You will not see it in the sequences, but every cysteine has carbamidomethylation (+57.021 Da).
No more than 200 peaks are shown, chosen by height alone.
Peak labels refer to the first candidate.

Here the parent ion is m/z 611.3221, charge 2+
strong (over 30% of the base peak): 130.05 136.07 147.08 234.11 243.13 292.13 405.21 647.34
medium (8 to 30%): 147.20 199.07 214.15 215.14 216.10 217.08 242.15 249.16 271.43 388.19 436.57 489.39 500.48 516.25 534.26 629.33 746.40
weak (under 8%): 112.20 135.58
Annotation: 147.08 -> y1; 234.11 -> y2; 243.13 -> b2; 534.26 -> b4; 647.34 -> b5; 746.40 -> b6; 130.05 -> y1-NH3; 216.10 -> y2-H2O; 217.08 -> y2-NH3; 388.19 -> b3-H2O; 516.25 -> b4-H2O; 629.33 -> b5-H2O; 215.14 -> a2; 214.15 -> internal QI-CO; 242.15 -> internal QI; 292.13 -> internal YQ; 405.21 -> internal IYQ; 136.07 -> Y immonium
Top candidate: EIYQIVLESQ
P(correct): 0.99
PTMs: none
Calculated mass: 1220.6289 Da
Share of listed intensity explained: 85%
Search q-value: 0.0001
Specificity: one end was not made by the enzyme
Residues whose order the peaks leave open: E1-I2, Y3-Q4, L7-E8

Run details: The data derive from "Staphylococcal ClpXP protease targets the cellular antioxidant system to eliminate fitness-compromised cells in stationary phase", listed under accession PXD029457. The material is from Staphylococcus aureus. Peptides were produced with trypsin as the protease. Spectra were acquired on Orbitrap Fusion Lumos.